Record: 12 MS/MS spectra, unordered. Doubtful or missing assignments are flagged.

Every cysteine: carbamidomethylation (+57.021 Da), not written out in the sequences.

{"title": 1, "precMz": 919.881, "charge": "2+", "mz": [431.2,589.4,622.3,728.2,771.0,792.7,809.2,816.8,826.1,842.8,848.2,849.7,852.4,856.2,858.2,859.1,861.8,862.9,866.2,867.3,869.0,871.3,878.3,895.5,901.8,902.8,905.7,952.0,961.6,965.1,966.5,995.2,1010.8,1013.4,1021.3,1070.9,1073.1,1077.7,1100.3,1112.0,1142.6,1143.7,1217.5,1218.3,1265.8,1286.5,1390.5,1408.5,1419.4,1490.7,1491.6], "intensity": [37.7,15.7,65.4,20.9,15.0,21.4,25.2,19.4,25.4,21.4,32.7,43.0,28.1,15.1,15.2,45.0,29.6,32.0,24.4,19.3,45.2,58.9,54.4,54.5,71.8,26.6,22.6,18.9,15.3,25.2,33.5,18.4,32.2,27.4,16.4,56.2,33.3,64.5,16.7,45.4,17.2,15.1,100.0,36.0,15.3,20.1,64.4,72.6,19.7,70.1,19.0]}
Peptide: IFGLPDDDNTEDSAQDS [85%]
Calculated monoisotopic mass: 1837.7490 Da | Measured neutral mass: 1837.747 Da
Marked peaks:
* 431.2 = b4
* 622.3 = y6
* 852.4 = y8
* 966.5 = y9
* 1217.5 = b11
* 1408.5 = y13
* 1419.4 = b13
* 1490.7 = b14
* 1491.6 = b14 isotope

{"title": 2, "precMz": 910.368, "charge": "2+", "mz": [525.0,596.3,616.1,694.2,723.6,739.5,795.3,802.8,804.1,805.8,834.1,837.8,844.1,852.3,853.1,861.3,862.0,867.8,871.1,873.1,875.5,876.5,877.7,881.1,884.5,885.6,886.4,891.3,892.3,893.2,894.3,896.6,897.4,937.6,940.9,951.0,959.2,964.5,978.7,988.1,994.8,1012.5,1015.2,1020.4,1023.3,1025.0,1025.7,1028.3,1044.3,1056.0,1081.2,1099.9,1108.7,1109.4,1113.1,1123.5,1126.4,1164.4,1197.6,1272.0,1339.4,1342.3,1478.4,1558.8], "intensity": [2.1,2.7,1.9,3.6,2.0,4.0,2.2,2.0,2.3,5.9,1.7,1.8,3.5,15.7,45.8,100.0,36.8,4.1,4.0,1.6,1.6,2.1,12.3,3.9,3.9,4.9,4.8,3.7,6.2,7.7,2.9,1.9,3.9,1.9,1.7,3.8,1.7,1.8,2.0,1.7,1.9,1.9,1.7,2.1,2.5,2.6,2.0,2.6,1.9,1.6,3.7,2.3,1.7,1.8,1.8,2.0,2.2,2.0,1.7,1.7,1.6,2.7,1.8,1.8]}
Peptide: [Acetyl]-S[Phospho]AGNGNATNGDGGFSFPK [90%]
Calculated monoisotopic mass: 1818.7210 Da | Measured neutral mass: 1818.721 Da
Marked peaks:
* 525.0 = b6-H3PO4
* 596.3 = b7-H3PO4
* 694.2 = b7
* 739.5 = y7
* 795.3 = b8
* 805.8 = y17^2+
* 861.3 = prec-H3PO4^2+
* 881.1 = a9
* 891.3 = b9-H2O
* 892.3 = b9-NH3
* 1081.2 = b11
* 1126.4 = y11
* 1342.3 = b14

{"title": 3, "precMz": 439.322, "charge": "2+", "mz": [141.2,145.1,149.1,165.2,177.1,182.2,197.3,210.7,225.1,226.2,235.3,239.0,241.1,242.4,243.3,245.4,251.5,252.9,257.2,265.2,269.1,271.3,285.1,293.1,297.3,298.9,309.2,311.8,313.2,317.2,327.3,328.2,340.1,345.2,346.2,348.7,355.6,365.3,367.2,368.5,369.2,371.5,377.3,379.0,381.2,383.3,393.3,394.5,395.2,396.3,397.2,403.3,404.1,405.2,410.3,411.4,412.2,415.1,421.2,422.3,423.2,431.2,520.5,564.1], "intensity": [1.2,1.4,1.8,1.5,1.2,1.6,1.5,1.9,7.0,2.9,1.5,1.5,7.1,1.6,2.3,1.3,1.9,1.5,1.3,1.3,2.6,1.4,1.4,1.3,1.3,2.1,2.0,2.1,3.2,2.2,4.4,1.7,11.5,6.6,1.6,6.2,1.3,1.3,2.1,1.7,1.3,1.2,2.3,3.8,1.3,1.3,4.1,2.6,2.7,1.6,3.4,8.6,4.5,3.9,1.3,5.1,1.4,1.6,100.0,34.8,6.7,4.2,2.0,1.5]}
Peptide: no peptide assigned
Measured neutral mass: 876.629 Da

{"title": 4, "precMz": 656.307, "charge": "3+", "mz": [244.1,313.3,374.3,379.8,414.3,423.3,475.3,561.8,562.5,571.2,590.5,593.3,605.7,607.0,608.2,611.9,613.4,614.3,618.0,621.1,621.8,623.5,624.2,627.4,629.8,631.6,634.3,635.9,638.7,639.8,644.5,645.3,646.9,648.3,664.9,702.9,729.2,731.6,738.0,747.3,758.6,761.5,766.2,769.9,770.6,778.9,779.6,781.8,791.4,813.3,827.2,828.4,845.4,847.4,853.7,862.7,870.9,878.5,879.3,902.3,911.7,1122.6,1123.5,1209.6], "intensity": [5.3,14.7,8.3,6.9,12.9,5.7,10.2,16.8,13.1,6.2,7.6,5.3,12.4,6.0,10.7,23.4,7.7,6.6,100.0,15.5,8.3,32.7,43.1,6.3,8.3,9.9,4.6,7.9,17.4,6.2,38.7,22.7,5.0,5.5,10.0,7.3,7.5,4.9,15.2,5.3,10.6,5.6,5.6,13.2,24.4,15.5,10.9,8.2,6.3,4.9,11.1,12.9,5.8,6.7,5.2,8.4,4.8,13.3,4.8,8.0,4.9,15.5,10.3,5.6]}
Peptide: RSS[Phospho]PLHSPFSSNDSLQK [75%]
Measured neutral mass: 1965.899 Da
Marked peaks:
* 244.1 = b2
* 313.3 = b3-H3PO4
* 374.3 = b7-H3PO4^2+
* 379.8 = b6^2+
* 475.3 = y4
* 561.8 = y10^2+
* 590.5 = y5
* 605.7 = y11^2+
* 664.9 = y12-H2O^2+
* 738.0 = b13-H2O^2+
* 758.6 = b6
* 769.9 = y14-H2O^2+
* 778.9 = y14^2+
* 781.8 = b14-NH3^2+ or b14-H2O^2+
* 791.4 = y7
* 813.3 = y15-H3PO4^2+
* 828.4 = b7-NH3
* 845.4 = b7
* 862.7 = y15^2+
* 878.5 = y8
* 879.3 = y8 isotope
* 1122.6 = y10
* 1123.5 = y10 isotope
* 1209.6 = y11

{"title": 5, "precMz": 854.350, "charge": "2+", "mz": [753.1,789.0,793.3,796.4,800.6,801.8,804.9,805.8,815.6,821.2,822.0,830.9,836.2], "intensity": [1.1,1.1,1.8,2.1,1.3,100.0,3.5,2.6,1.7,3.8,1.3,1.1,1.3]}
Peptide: not identified
Measured neutral mass: 1706.685 Da

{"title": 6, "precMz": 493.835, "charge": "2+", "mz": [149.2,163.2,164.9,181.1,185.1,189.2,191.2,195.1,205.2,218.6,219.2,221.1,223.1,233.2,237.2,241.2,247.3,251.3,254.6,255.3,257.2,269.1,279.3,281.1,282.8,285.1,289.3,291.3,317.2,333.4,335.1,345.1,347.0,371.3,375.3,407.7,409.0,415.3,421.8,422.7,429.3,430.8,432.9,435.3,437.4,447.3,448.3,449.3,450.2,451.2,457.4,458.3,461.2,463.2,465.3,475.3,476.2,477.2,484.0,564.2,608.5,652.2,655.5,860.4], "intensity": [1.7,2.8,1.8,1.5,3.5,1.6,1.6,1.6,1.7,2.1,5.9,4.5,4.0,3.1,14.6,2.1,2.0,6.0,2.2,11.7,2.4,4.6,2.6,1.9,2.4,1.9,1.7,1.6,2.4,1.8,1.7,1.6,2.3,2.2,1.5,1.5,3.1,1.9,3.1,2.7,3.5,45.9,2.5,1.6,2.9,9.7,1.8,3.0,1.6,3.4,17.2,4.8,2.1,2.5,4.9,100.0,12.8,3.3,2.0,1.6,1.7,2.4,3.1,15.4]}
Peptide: unassigned
Measured neutral mass: 985.655 Da

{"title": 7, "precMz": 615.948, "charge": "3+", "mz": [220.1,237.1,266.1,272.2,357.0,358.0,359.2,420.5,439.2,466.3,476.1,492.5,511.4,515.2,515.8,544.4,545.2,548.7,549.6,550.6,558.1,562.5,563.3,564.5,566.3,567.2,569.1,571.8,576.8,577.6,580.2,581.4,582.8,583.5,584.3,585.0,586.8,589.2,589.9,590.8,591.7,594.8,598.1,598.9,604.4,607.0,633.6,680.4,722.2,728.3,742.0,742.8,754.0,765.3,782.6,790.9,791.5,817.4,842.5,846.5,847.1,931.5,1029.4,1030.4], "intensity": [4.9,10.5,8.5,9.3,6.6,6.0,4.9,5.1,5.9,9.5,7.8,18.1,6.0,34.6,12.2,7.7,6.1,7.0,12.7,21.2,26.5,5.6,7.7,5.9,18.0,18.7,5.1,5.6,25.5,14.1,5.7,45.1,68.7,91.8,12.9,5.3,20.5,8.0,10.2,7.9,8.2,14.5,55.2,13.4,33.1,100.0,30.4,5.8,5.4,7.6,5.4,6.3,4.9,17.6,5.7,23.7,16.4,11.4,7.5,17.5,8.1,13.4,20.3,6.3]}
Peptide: HQSLDVHPS[Phospho]PTFSASR [95%]
Calculated monoisotopic mass: 1844.8207 Da | Measured neutral mass: 1844.822 Da
Marked peaks:
* 266.1 = b2
* 466.3 = b4 or y9-H3PO4^2+
* 515.2 = y9^2+
* 558.1 = b15^3+
* 567.2 = y5
* 583.5 = prec-H3PO4^3+
* 589.9 = b10^2+
* 591.7 = b11-H3PO4^2+
* 633.6 = y11^2+
* 680.4 = b6
* 742.0 = y14-H3PO4^2+
* 765.3 = y7
* 790.9 = y14^2+
* 817.4 = b7
* 931.5 = y9-H3PO4
* 1029.4 = y9
* 1030.4 = y9 isotope

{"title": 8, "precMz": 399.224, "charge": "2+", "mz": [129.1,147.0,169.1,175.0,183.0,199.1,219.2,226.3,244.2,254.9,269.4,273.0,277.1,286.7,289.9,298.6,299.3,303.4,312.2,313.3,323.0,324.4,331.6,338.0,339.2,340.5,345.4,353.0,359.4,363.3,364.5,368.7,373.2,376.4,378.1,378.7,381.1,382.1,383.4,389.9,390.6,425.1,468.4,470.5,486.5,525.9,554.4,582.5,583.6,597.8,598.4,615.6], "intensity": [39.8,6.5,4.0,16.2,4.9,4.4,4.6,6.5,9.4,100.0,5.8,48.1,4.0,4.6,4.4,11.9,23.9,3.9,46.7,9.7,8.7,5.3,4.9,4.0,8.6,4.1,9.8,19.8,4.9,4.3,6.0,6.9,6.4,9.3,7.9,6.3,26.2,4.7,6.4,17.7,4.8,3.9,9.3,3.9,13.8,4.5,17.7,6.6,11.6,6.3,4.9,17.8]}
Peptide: VDPIEPK [65%]
Measured neutral mass: 796.433 Da
Marked peaks:
* 129.1 = y1-H2O
* 226.3 = y2-H2O
* 244.2 = y2
* 312.2 = b3
* 373.2 = y3
* 468.4 = y4-H2O
* 486.5 = y4
* 554.4 = b5
* 583.6 = y5

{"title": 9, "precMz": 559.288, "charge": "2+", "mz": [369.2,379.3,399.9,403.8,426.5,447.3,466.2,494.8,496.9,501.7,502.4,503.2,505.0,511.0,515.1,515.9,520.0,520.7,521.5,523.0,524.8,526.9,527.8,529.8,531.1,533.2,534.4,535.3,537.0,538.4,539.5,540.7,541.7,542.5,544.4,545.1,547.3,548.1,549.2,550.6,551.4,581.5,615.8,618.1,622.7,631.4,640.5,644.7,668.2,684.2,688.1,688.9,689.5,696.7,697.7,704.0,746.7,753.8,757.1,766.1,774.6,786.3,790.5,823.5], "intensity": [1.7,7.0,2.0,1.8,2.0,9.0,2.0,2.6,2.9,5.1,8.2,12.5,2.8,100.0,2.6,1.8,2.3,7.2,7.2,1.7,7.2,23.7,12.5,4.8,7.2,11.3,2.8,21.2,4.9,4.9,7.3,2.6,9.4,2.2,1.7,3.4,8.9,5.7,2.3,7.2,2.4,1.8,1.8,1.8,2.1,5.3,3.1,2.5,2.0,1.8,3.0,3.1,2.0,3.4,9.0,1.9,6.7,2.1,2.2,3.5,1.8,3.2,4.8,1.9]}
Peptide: no peptide assigned
Measured neutral mass: 1116.561 Da

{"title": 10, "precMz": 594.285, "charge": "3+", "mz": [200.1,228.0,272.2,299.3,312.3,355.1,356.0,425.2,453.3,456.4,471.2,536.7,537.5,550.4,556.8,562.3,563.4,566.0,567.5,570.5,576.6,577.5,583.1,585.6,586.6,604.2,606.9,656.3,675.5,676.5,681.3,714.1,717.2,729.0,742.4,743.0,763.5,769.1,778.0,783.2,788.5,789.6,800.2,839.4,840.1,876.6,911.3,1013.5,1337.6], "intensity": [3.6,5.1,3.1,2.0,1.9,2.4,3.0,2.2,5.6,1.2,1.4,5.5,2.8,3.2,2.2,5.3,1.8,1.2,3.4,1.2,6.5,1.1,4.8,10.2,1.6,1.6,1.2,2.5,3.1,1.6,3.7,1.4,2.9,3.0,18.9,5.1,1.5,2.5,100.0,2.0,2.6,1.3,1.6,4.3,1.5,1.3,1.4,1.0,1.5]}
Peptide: no peptide assigned
Measured neutral mass: 1779.833 Da

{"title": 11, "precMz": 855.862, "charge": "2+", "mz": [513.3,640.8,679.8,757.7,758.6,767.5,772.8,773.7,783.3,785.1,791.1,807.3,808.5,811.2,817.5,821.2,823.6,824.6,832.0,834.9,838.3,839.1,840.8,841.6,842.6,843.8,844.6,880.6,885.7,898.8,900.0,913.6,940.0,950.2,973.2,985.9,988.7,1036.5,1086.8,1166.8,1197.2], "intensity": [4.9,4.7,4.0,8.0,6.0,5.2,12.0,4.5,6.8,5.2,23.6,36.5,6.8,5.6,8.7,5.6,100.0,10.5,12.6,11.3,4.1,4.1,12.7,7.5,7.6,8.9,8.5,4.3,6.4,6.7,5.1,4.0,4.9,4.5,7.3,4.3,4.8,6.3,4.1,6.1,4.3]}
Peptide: unassigned
Measured neutral mass: 1709.709 Da

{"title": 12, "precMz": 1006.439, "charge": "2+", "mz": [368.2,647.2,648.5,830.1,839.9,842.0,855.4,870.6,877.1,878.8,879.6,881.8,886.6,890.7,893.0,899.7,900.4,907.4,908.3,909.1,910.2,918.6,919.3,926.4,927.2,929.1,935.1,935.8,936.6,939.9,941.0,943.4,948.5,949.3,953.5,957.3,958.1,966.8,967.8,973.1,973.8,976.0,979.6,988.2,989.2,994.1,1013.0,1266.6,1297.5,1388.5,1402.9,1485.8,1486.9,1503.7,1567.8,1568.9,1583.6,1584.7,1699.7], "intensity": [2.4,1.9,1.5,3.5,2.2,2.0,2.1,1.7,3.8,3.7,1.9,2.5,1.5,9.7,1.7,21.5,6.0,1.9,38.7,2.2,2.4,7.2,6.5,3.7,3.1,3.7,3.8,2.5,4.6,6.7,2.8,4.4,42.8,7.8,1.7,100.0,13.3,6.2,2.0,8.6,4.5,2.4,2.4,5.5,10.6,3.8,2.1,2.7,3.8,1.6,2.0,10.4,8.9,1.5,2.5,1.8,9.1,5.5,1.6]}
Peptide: unidentified
Measured neutral mass: 2010.863 Da

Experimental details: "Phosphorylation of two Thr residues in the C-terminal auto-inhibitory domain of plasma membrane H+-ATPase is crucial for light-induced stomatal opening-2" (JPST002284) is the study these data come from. The biological material was derived from Arabidopsis thaliana. Phosphoproteome analysis of Arabidopsis guard cell protoplasts from wild type and phot1-5 phot2-1 mutant, kept under red light with or without a blue light pulse. The aim is to find which H+-ATPase sites are phosphorylated in response to blue light in a phototropin-dependent way. Proteins were cut into peptides with trypsin. The instrument was LTQ Orbitrap. Fragment m/z values are accurate only to about 0.5.